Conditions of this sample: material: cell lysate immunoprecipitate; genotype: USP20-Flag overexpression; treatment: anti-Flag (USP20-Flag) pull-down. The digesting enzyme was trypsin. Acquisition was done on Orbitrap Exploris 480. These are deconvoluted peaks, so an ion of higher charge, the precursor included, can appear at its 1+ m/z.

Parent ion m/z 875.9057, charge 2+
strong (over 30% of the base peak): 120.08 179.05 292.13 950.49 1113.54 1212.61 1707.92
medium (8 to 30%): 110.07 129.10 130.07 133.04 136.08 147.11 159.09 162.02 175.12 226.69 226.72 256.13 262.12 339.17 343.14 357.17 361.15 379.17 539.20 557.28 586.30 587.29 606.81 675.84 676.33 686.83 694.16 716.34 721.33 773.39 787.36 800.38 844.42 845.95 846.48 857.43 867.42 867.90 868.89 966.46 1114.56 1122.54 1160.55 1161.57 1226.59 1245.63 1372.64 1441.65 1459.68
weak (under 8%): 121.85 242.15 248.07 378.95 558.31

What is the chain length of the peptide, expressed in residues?
16 amino acid residues.

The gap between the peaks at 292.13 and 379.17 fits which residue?
gap=87.04; residue=serine (S); residue mass=87.03

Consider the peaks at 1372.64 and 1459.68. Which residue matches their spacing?
Subtraction gives 87.04, which matches the residue mass of serine (S) (87.03).

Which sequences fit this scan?
FGGGPAVNHLYVC[+57.0215]SIC[+57.0215]
ID confidence: almost certain

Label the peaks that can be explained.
{"y1": 179.05, "b12": 1212.61, "y2": 292.13, "b10": 950.49, "b11": 1113.54, "imm F": 120.08, "imm Y": 136.08, "imm C(cam)": 133.04, "b13": 1372.64, "b14-H2O": 1441.65, "imm H": 110.07, "b14-H2O²⁺": 721.33, "b14": 1459.68, "b11²⁺": 557.28, "y4": 539.20, "b12²⁺": 606.81, "b13²⁺": 686.83, "y3-H2O": 361.15, "y3": 379.17, "b7": 586.30, "b3": 262.12, "a7": 558.31, "int(C[+57.0215]S)": 248.07}